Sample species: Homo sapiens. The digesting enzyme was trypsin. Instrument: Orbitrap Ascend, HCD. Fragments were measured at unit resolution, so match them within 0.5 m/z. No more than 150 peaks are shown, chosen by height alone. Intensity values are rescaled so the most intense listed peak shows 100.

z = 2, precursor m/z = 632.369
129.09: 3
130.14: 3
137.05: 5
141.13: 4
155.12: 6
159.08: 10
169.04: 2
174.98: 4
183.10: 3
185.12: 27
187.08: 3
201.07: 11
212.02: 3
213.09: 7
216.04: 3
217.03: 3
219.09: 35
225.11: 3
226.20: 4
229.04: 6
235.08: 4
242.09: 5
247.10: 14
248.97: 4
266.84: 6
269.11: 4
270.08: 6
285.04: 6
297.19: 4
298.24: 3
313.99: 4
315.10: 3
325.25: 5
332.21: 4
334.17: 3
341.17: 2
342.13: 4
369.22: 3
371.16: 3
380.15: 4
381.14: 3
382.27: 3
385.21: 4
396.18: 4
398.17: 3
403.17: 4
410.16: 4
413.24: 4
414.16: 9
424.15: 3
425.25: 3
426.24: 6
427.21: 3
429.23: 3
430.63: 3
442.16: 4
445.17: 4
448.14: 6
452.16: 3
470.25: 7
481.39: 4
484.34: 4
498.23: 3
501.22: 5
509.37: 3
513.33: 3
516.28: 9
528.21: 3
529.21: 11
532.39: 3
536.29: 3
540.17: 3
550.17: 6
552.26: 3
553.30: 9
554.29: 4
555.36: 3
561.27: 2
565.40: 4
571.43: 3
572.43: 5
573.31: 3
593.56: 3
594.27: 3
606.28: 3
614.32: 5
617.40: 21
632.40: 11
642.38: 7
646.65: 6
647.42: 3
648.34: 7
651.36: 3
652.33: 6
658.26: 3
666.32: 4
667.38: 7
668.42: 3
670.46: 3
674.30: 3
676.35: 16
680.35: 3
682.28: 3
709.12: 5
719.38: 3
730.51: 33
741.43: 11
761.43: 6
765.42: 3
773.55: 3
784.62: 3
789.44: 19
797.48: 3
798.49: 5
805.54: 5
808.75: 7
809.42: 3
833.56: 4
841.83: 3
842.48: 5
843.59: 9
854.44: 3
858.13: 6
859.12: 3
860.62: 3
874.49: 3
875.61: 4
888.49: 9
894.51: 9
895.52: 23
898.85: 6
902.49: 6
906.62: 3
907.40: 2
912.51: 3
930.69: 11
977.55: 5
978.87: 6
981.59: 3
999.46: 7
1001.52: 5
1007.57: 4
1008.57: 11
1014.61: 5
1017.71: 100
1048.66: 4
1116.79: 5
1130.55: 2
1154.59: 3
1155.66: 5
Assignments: 185.12 [y1]; 219.09 [a2]; 247.10 [b2]; 332.21 [y2]; 334.17 [b3]; 516.28 [y4 or b5-H2O]; 617.40 [y5]; 730.51 [y6]; 843.59 [y7]; 930.69 [y8]; 1017.71 [y9]; 1116.79 [y10]
Assignment: FVSSLLTALFR[+10.0083] - 99%
Modified residues: a heavy SILAC label on R11; Formula: C54[13C]6H96N10[15N]4O15; Theoretical neutral mass: 1262.7262 Da; Bond coverage: 8 of 10; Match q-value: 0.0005; From protein: Fanconi anemia group I protein (FANCI, Q9NVI1); Location: 809-819; Observed mass: 1262.723 Da; Stretches of unproven order: T7-L9